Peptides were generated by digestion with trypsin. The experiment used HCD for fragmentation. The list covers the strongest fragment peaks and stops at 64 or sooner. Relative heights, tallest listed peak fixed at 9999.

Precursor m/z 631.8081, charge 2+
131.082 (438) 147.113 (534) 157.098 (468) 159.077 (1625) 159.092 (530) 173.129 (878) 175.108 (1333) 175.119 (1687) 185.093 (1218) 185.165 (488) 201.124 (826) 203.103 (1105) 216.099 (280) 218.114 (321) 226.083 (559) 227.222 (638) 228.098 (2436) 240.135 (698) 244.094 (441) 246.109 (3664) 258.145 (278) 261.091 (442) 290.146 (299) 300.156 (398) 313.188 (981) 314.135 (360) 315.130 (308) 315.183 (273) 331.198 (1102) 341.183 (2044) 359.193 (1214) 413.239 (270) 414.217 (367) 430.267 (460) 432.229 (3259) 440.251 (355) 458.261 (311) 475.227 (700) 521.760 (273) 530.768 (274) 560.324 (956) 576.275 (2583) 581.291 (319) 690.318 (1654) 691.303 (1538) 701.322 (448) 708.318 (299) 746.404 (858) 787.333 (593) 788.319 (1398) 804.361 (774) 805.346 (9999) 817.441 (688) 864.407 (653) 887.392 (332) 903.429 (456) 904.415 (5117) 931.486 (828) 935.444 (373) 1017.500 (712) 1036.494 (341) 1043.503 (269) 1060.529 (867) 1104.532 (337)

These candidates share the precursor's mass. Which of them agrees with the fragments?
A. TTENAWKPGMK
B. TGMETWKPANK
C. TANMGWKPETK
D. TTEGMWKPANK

TTENAWKPGMK (A).

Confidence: probable
Fragment ions:
147.113 → y1
159.092 → immonium W
175.108 → a2
185.093 → b2-H2O
203.103 → b2
314.135 → b3-H2O
315.130 → int ENA
414.217 → y4-H2O
432.229 → y4
521.760 → y9-H2O++
530.768 → y9++
560.324 → y5
581.291 → y10++
746.404 → y6
817.441 → y7
931.486 → y8
1043.503 → y9-NH3
1060.529 → y9